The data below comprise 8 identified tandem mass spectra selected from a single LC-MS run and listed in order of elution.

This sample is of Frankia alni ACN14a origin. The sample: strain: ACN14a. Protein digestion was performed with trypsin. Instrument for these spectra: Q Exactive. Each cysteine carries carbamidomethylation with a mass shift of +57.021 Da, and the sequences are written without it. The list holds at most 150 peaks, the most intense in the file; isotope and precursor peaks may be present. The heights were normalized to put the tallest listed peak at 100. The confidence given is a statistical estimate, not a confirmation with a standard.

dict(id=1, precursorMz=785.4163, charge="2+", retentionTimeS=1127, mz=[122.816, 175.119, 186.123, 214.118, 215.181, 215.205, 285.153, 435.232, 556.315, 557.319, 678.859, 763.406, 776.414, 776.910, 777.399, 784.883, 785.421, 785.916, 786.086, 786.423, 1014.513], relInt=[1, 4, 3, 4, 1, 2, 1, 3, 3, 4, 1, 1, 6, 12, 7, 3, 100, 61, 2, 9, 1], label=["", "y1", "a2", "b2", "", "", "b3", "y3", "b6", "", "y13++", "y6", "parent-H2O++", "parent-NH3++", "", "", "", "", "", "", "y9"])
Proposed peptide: NVAASLGHGTARPYR (confidence 90%)

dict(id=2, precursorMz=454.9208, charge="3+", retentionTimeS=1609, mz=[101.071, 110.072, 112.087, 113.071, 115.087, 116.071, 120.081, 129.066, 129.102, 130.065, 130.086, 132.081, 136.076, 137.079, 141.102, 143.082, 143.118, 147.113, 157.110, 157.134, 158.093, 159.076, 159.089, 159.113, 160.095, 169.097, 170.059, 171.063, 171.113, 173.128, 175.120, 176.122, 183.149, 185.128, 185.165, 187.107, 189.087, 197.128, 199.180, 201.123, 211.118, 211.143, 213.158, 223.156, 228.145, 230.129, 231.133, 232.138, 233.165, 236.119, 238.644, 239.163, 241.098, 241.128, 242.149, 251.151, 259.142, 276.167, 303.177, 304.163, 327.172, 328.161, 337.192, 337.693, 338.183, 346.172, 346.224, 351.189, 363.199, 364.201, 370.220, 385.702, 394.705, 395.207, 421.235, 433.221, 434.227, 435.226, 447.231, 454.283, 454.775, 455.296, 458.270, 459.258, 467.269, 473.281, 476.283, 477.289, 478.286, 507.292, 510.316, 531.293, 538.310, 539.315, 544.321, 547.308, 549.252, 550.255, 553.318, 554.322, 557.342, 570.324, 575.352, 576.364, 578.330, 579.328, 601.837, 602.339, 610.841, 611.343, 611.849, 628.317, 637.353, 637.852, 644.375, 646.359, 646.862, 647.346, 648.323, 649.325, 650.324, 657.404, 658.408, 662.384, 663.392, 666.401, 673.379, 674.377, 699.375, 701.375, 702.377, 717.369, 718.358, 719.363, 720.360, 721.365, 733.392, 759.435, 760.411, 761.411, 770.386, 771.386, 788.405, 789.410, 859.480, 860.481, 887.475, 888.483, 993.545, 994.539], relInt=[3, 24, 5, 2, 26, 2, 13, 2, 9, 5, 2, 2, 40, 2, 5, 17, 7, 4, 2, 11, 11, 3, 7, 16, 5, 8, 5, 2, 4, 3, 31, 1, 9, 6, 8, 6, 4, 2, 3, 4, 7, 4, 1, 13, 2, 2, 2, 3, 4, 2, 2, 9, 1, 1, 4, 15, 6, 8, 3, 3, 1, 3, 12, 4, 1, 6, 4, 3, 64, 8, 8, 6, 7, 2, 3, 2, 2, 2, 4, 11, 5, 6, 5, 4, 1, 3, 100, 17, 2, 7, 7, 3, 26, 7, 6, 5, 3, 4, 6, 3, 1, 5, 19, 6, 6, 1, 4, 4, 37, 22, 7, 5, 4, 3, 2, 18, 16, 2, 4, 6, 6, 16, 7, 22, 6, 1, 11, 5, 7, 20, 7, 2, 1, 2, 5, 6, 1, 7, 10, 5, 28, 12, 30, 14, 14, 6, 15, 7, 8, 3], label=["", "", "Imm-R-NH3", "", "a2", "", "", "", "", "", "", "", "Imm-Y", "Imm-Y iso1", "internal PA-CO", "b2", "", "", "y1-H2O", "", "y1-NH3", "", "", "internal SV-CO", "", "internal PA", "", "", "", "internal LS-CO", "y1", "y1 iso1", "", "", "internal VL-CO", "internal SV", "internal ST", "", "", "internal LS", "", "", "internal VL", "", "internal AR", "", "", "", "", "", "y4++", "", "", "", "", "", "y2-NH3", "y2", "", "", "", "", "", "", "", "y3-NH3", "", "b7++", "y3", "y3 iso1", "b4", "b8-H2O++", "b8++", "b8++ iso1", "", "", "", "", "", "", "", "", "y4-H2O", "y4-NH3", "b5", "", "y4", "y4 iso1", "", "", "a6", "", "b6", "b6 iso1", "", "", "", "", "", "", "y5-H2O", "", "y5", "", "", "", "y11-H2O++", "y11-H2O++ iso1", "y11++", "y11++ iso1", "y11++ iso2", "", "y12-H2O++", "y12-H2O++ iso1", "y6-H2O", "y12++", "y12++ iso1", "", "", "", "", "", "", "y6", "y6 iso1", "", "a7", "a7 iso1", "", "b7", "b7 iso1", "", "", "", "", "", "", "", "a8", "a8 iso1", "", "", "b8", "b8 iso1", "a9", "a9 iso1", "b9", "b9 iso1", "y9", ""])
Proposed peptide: AAARPAYSVLSTR (confidence 99%)

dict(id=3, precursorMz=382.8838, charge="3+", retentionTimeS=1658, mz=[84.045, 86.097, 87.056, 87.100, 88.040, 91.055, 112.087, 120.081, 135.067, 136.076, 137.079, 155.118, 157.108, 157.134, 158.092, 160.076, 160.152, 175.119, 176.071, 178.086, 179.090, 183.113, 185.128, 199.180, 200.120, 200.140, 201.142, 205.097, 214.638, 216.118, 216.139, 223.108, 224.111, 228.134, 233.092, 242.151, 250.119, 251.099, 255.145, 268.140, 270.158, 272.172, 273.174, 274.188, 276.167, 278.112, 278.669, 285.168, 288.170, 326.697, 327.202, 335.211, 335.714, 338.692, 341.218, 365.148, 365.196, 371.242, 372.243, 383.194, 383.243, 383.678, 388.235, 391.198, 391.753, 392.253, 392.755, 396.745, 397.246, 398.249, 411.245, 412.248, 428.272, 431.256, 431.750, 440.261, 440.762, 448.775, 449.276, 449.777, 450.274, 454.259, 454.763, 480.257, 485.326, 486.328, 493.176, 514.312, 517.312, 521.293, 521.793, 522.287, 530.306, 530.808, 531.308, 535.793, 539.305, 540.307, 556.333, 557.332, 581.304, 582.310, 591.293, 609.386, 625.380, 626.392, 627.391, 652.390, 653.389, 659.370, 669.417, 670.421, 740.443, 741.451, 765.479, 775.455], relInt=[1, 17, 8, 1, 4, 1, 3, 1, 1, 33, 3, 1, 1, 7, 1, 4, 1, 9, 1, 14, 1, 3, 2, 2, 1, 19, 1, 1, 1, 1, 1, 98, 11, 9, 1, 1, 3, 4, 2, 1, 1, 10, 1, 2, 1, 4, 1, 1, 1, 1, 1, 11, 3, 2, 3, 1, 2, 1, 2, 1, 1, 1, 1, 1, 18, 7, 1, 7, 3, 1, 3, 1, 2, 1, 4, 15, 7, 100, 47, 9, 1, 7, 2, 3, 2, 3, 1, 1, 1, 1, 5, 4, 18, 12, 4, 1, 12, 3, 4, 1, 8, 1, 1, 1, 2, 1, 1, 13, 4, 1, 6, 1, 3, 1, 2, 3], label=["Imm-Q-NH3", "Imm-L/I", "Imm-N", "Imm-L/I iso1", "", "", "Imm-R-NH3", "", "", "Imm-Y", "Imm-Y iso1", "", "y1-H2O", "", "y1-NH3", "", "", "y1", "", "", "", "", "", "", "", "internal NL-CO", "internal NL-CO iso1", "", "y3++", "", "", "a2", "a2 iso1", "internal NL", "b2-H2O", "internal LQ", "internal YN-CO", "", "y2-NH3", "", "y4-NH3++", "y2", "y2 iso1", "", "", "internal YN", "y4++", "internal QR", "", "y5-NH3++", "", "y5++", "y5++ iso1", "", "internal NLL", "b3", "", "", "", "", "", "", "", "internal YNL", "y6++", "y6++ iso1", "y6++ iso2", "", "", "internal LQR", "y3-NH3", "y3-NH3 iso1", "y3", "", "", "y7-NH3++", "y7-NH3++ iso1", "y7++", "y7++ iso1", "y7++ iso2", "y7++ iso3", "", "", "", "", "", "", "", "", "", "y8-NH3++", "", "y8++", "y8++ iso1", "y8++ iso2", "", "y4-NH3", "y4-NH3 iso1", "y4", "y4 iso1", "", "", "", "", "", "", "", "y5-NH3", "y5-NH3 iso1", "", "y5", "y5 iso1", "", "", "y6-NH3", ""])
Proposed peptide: SYNLLQRPR (confidence 99%)

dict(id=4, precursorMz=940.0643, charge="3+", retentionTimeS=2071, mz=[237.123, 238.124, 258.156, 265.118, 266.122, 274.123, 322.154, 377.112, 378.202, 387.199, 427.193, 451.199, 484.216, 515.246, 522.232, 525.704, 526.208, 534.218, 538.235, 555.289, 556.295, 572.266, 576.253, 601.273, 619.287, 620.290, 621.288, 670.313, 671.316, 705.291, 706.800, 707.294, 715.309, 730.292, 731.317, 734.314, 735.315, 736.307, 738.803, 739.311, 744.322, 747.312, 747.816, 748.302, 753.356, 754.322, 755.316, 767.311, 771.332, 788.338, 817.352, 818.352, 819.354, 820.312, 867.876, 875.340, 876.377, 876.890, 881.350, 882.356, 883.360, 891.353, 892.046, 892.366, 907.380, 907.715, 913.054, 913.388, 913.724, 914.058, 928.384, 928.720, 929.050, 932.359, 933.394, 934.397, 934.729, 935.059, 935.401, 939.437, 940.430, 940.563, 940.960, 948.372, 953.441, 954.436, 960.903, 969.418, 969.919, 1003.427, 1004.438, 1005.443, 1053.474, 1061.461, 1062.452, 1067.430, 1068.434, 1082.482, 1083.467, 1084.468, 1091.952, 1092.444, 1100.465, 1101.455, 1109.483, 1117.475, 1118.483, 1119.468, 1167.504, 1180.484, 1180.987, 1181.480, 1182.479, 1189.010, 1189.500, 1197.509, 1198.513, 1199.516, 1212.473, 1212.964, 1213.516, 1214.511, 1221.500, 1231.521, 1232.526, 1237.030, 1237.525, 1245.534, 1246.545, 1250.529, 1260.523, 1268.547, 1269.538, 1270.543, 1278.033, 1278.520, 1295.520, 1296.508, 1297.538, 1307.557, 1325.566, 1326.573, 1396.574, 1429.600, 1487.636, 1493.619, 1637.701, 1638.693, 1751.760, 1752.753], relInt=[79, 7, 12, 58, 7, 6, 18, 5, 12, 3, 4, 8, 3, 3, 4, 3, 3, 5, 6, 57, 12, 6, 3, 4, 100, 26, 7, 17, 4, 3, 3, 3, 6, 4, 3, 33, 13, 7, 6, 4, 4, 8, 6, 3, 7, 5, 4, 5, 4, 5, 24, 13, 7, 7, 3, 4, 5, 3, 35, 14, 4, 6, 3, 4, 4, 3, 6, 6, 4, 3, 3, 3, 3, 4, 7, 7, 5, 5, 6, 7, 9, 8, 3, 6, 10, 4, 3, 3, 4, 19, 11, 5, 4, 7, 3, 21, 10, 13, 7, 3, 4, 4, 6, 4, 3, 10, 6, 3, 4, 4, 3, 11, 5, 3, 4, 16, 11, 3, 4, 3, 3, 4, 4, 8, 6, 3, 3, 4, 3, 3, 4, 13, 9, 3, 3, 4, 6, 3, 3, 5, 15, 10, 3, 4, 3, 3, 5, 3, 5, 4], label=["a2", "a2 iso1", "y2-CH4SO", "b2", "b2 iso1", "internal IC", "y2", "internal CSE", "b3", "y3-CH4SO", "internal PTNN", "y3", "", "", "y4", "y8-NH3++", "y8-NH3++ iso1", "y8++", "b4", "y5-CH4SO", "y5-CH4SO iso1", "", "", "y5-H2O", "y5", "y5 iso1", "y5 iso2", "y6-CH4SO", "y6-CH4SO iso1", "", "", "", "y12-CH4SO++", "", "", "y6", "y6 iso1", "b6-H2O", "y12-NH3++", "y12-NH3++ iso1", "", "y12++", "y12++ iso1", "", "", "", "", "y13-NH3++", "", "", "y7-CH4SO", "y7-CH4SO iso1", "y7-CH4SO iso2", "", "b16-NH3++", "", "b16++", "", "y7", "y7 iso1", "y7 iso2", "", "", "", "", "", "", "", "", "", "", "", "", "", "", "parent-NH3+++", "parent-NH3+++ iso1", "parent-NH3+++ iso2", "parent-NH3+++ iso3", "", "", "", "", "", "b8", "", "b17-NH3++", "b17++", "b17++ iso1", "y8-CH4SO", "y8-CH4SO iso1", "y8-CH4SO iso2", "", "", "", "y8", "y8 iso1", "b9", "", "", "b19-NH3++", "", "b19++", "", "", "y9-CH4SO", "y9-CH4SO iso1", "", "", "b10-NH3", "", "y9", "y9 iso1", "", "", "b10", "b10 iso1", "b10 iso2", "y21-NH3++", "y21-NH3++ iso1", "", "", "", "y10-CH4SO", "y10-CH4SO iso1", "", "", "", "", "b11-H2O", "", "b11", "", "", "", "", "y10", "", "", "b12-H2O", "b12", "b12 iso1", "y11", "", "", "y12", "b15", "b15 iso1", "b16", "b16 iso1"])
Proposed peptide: TYICSEKAEDAGPTNNWM[+15.9949]DPAEM[+15.9949]R (confidence 99%)

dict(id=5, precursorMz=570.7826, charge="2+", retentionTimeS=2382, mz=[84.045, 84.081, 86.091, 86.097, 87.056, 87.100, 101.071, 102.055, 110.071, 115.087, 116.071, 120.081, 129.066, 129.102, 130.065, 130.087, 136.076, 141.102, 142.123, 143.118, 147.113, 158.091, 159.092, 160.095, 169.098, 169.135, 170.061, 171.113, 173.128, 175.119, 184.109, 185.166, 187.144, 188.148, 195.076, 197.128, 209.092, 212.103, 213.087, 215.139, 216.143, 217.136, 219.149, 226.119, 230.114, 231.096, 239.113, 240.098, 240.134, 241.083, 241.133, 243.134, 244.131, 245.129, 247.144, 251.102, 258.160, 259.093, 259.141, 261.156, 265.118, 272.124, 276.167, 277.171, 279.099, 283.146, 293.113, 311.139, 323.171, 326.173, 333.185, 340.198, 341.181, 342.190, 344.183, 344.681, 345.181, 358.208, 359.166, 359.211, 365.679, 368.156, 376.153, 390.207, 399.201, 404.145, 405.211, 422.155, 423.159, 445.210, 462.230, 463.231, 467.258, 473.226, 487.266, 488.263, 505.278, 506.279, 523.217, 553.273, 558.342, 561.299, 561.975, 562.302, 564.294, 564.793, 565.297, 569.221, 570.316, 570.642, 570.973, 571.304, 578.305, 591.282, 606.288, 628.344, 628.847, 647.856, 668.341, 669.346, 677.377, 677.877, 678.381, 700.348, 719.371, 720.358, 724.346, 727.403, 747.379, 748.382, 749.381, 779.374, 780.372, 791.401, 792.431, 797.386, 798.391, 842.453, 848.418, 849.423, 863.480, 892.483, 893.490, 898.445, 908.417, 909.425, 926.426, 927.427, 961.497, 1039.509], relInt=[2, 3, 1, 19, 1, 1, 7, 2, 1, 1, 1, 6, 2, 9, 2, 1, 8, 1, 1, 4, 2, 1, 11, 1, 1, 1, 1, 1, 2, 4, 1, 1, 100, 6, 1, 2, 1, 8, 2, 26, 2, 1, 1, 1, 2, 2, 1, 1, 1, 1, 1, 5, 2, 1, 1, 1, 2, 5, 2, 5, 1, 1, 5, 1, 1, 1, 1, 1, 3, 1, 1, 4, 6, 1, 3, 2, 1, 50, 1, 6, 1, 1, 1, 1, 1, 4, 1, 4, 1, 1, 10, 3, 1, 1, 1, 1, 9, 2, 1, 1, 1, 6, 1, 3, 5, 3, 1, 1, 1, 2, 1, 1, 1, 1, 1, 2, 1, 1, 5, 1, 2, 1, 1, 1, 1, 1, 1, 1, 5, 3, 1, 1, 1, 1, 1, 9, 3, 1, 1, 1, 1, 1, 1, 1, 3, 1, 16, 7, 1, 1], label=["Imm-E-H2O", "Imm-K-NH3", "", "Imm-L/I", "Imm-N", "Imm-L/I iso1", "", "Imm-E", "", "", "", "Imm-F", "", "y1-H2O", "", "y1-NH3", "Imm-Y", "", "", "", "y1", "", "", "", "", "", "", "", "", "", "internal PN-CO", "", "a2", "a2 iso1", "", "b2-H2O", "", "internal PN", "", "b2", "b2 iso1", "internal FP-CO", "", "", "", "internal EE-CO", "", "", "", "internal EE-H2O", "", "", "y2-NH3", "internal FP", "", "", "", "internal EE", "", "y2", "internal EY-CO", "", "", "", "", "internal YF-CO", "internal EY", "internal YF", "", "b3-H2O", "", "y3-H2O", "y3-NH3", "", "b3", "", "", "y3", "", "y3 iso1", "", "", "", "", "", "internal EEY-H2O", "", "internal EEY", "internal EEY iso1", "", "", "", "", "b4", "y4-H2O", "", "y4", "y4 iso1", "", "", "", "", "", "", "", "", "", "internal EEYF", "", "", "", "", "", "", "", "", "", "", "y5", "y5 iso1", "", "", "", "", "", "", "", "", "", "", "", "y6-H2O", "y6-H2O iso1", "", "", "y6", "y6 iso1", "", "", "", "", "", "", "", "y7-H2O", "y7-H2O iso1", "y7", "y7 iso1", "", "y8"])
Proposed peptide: TLEEYFPNK (confidence 99%)
Probably mixed in: IEKEGYAGIWVGETR, 3+, precursor 569.96. Ions: 175.119 -> y1; 243.134 -> b2; 276.167 -> y2; 405.211 -> y3; 462.230 -> y4; 561.299 -> y5; 720.358 -> b6; 747.379 -> y6; 848.418 -> b8; 961.497 -> b9

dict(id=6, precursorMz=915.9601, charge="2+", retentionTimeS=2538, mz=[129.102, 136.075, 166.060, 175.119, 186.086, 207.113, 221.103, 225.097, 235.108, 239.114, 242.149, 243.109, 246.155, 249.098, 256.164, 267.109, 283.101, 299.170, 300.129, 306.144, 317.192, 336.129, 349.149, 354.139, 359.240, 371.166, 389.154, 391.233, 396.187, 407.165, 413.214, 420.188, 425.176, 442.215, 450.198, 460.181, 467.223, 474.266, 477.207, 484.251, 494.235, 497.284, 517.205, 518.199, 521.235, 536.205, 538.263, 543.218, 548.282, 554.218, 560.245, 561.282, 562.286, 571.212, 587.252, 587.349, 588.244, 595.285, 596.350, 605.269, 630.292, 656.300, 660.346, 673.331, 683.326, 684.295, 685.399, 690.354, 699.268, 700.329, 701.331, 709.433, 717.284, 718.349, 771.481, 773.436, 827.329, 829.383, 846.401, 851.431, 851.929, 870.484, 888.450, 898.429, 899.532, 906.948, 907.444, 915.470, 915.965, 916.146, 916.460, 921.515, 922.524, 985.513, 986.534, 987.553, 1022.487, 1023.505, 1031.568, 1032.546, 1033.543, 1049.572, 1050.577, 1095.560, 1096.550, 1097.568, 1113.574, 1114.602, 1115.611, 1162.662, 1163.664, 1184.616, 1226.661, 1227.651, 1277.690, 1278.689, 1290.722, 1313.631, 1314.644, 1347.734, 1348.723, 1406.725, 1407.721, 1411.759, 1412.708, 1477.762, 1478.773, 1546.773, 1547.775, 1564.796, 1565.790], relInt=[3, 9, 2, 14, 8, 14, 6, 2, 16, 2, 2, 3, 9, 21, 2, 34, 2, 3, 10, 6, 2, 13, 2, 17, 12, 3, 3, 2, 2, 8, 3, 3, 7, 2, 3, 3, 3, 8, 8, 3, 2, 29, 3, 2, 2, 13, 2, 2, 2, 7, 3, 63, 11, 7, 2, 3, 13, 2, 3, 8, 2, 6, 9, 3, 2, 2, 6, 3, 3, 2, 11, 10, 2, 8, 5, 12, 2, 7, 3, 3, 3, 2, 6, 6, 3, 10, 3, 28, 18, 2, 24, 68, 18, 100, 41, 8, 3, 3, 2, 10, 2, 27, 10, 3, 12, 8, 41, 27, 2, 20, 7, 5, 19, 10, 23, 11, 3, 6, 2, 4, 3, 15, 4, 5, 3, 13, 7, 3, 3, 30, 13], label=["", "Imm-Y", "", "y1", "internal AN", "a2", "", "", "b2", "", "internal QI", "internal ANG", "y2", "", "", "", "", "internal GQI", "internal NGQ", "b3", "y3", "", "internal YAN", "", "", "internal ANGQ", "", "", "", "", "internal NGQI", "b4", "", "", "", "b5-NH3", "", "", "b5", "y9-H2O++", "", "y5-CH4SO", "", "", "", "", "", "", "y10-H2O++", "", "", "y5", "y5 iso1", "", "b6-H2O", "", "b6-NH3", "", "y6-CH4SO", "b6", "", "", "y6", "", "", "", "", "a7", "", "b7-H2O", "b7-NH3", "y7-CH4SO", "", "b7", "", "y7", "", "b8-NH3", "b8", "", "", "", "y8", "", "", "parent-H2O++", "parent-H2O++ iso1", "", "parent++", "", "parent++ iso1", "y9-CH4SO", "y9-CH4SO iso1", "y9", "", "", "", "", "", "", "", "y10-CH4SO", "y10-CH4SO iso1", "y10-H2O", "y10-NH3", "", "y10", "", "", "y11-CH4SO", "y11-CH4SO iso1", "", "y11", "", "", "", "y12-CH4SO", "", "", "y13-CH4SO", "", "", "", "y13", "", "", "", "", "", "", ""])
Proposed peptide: AYANGQIQPDLVPM[+15.9949]AAR (confidence 99%)

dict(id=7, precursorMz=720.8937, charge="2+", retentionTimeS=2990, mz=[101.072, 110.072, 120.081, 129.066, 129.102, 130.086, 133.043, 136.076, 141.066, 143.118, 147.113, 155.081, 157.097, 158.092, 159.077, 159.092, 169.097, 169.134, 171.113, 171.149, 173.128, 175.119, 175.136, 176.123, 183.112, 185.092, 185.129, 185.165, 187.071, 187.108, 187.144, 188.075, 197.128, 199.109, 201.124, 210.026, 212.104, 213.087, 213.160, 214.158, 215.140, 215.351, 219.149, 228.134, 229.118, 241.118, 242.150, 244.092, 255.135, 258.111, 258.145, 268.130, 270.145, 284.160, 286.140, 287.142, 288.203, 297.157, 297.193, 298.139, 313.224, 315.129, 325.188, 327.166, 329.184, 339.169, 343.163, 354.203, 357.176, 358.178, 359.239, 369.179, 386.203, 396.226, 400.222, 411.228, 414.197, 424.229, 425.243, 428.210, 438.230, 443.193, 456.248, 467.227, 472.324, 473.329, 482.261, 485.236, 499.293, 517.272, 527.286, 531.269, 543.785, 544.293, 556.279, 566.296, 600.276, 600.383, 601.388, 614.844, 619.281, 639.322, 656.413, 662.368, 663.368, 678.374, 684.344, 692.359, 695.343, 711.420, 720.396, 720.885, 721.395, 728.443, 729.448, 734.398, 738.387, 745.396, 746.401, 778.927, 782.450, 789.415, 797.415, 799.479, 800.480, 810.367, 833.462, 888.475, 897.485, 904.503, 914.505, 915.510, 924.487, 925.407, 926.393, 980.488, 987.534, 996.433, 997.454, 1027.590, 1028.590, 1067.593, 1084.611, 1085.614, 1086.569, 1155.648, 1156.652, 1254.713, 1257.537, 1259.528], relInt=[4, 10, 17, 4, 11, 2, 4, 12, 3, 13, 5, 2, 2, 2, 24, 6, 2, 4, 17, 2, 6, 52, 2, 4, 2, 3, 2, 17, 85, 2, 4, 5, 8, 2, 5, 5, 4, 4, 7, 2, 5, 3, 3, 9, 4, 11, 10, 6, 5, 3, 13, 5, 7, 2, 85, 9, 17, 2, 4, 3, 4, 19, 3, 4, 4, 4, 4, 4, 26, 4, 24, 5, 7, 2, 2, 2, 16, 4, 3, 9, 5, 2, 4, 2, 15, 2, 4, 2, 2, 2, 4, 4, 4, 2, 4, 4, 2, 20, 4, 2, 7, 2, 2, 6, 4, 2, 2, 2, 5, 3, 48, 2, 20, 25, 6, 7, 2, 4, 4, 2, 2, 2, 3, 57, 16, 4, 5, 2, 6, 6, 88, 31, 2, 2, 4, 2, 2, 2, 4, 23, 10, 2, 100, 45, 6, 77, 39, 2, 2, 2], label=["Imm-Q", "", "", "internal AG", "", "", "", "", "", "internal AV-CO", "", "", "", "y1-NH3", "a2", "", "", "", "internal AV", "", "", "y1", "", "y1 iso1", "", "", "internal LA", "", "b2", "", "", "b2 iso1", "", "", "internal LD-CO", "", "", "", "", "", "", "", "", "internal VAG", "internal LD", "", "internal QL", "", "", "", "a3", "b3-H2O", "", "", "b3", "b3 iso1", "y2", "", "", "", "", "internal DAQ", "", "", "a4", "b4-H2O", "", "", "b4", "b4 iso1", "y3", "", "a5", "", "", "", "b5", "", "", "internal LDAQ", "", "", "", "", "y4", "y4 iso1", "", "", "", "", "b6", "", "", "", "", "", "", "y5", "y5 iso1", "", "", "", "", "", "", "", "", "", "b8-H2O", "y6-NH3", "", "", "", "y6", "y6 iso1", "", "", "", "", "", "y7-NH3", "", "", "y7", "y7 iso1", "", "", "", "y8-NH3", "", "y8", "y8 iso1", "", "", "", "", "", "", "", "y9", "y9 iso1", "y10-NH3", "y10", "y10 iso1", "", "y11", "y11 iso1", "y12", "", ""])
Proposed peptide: DAVAGLDAQQLAIR (confidence 99%)

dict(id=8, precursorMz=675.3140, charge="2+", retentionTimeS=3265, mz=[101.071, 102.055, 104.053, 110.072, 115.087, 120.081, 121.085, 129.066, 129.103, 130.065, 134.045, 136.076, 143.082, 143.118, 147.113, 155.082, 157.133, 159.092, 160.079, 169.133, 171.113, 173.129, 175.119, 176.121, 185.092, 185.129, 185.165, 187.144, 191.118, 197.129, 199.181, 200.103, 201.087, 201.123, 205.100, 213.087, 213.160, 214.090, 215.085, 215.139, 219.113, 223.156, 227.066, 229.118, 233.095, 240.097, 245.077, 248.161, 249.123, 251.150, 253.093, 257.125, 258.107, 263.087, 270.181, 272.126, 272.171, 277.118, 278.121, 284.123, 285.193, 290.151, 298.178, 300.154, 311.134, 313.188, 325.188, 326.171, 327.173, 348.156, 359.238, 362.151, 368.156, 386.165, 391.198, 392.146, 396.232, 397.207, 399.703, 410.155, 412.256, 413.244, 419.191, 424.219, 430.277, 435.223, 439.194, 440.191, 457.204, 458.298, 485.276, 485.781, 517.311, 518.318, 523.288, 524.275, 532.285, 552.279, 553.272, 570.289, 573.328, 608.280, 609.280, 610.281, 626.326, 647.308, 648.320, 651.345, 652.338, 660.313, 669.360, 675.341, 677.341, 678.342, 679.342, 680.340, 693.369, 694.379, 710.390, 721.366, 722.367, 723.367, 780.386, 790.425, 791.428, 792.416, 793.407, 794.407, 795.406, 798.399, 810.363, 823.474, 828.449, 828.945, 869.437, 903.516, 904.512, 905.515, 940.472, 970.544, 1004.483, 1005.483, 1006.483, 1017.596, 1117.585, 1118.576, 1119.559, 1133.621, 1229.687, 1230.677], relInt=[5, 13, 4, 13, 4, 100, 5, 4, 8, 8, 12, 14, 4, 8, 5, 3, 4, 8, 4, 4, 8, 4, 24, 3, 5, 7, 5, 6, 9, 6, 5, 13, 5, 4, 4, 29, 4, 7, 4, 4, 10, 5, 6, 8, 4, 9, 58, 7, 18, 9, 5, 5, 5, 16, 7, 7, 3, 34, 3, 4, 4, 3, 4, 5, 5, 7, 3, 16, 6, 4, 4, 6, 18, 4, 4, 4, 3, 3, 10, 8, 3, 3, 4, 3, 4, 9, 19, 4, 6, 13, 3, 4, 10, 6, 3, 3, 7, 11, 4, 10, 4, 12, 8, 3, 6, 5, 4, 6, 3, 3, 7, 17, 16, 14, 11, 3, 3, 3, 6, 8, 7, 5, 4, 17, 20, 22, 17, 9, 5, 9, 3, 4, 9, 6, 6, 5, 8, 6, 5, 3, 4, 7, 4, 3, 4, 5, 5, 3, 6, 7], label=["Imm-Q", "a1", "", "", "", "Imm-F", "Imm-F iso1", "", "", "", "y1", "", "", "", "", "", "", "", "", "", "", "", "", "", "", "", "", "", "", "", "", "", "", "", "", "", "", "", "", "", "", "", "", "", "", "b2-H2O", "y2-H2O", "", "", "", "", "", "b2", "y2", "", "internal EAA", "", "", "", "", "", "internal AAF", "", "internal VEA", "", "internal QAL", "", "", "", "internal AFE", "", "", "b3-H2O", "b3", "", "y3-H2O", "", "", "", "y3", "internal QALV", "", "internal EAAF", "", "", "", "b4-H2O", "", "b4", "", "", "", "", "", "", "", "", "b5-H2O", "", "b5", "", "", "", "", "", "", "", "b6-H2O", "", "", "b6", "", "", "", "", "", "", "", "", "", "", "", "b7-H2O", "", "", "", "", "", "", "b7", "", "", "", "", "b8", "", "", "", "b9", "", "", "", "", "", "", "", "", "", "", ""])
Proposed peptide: EQQALVEAAFED (confidence 99%)
Probably mixed in: HLADNGLAPDLILCSAALR, 3+, precursor 674.03. Ions: 175.119 -> y1; 251.150 -> b2; 359.238 -> y3; 430.277 -> y4; 517.311 -> y5; 608.280 -> b6; 677.341 -> y6; 721.366 -> b7; 790.425 -> y7; 1004.483 -> b10